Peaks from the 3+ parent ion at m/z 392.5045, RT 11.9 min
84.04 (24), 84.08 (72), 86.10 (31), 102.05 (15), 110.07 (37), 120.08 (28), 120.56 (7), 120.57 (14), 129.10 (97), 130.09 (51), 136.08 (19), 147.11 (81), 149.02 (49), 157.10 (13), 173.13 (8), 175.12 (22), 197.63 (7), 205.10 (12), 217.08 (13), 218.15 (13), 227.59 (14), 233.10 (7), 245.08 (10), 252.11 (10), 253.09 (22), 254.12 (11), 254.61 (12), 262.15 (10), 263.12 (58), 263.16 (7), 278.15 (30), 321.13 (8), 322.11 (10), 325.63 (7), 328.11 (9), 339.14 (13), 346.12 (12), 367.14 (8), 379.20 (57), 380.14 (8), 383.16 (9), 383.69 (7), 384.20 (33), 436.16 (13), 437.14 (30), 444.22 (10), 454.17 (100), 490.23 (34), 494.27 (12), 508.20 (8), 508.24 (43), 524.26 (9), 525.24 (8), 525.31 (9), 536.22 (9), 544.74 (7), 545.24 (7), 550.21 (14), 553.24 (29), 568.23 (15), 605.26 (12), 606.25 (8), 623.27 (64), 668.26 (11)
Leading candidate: SNHDVN(deam)ETMK
Confidence in the match: confident, 99%
Modifications: deamidation on N6 | Chemical formula: C46H74N14O20S | Theoretical neutral mass: 1174.4925 Da | Matched intensity: 68% | Cleavages seen: 8 of 9 | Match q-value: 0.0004 | Protein match: Condensin complex subunit dpy-26 (dpy-26, G5EGE9) | Location: 1081-1090 | Order not fixed by the main ion series: N2-H3
Explained peaks:
84.04 24 immonium E-H2O
84.08 72 immonium K-NH3
86.10 31 ?
102.05 15 immonium E
110.07 37 immonium H
120.08 28 ?
120.56 7 ?
120.57 14 ?
129.10 97 y1-H2O
130.09 51 y1-NH3
136.08 19 ?
147.11 81 y1
149.02 49 ?
157.10 13 ?
173.13 8 ?
175.12 22 ?
197.63 7 ?
205.10 12 internal TM-CO
217.08 13 internal N(deam)E-CO
218.15 13 ?
227.59 14 b4^2
233.10 7 internal TM
245.08 10 internal N(deam)E
252.11 10 internal NH
253.09 22 internal HD
254.12 11 ?
254.61 12 ?
262.15 10 ?
263.12 58 ?
263.16 7 ?
278.15 30 y2
321.13 8 b3-H2O
322.11 10 b3-NH3
325.63 7 b6-H2O^2
328.11 9 internal N(deam)ET-H2O
339.14 13 b3
346.12 12 internal N(deam)ET
367.14 8 internal NHD
379.20 57 y3
380.14 8 ?
383.16 9 ?
383.69 7 ?
384.20 33 ?
436.16 13 b4-H2O
437.14 30 b4-NH3
444.22 10 ?
454.17 100 b4
490.23 34 y4-H2O
494.27 12 ?
508.20 8 ?
508.24 43 y4
524.26 9 ?
525.24 8 a5
525.31 9 ?
536.22 9 ?
544.74 7 y9^2
545.24 7 y9^2 M+1
550.21 14 ?
553.24 29 b5
568.23 15 ?
605.26 12 y5-H2O
606.25 8 ?
623.27 64 y5
668.26 11 b6

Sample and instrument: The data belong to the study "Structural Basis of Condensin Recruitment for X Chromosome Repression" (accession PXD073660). The biological material was derived from Caenorhabditis elegans. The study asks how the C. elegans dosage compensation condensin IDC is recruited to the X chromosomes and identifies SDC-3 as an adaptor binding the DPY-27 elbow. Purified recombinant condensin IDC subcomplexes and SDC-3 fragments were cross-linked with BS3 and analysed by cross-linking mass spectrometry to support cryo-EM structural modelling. Recorded for this sample: treatment: BS3 cross-linking; dose: 0.5 mM BS3; extract: in-gel trypsin digest of cross-linked bands. The digestion used trypsin. For these measurements the instrument was Orbitrap Ascend.